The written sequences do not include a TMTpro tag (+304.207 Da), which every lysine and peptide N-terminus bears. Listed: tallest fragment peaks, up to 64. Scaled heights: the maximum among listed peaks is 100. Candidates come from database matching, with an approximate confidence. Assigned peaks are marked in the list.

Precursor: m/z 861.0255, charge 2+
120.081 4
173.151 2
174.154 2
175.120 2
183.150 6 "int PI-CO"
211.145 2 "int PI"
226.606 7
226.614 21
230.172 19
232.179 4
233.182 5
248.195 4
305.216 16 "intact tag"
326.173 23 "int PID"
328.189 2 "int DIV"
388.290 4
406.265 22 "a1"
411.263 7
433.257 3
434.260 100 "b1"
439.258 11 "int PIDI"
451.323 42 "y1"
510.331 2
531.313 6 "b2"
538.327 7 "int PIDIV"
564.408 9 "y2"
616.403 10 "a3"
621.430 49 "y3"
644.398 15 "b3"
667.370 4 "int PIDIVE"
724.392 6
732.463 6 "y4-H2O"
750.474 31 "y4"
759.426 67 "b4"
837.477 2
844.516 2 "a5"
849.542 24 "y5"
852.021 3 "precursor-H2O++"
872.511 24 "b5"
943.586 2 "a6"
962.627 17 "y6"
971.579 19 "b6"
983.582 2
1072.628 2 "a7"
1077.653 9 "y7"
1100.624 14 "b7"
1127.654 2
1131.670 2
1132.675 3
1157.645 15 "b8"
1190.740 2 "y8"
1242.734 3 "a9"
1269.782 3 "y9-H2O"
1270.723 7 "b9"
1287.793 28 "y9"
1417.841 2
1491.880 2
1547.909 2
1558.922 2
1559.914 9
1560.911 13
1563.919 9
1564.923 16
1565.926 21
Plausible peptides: {"EPIDIVEGIK": 0.99}
PTMs: only the fixed ones
Chemical formula: C66[13C]14H135N13[15N]4O23
Calculated monoisotopic mass: 1720.0268 Da
Bonds covered: 9 of 9
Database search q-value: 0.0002
Protein: Succinate--CoA ligase [ADP-forming] subunit beta, mitochondrial (Sucla2, Q9Z2I9)
Location: 206-215
Measured neutral mass: 1720.036 Da

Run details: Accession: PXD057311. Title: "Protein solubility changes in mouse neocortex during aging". Source species: Mus musculus. Sample conditions: run type: fraction series; material: neocortex; fraction: basic pH fraction 64. The protease here was trypsin. Note that the data were acquired on Orbitrap Exploris 480 with HCD fragmentation.